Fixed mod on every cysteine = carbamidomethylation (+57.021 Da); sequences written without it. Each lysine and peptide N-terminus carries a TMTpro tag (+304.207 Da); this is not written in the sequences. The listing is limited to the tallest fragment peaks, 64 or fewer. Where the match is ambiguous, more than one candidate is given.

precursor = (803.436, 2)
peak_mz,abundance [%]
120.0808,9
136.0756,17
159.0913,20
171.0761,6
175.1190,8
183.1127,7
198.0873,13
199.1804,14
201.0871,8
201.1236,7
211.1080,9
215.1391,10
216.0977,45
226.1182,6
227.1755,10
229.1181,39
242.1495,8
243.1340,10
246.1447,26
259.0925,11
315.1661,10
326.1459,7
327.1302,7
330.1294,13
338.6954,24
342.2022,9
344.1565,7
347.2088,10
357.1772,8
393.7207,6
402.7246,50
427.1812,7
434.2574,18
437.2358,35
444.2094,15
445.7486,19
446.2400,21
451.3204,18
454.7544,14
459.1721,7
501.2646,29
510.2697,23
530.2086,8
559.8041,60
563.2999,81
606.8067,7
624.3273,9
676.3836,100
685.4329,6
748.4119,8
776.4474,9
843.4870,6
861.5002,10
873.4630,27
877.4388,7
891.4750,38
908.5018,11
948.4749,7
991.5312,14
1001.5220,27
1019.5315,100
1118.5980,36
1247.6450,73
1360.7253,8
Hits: {"EELQSQVELLN": "99%"}
PTMs: only the fixed ones | Chemical formula: C63[13C]7H117N15[15N]2O25 | Theoretical neutral mass: 1604.8582 Da | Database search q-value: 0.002 | Termini: one end was not made by the enzyme | Order not fixed by the main ion series: Q4-S5, L10-N11
Interpreted peaks:
- b6, 1019.53
- b3, 676.38
- b2, 563.30
- b8, 1247.65
- int QS, 216.10
- y2-NH3, 229.12
- b5, 891.48
- b7, 1118.60
- b5-H2O, 873.46
- b6-H2O, 1001.52
- y2, 246.14
- b1, 434.26
- int SQVE, 444.21
- a6, 991.53
- int LL-CO, 199.18
- int QS-H2O, 198.09
- int SQV, 315.17
- int EL, 243.13
- int LL, 227.18
- int EL-CO, 215.14
- y3-NH3, 342.20
- b9, 1360.73
- int LQ, 242.15
- int QVE, 357.18
- int QSQ, 344.16
- int QSQ-H2O, 326.15

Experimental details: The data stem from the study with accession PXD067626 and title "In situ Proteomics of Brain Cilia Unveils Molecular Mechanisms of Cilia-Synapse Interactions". Sample species: Mus musculus. Streptavidin bead enrichment of biotinylated proteins, on-bead trypsin digestion, TMTpro labelling, pooling, high-pH reversed-phase fractionation (6 or 12 fractions); nanoLC on Accucore C18 with FAIMS on Orbitrap Exploris 480 or Ascend, HCD MS2. Sample conditions: extract: streptavidin-enriched biotinylated proteins; fraction: fraction 2. Digest: trypsin. Ions fragmented via HCD.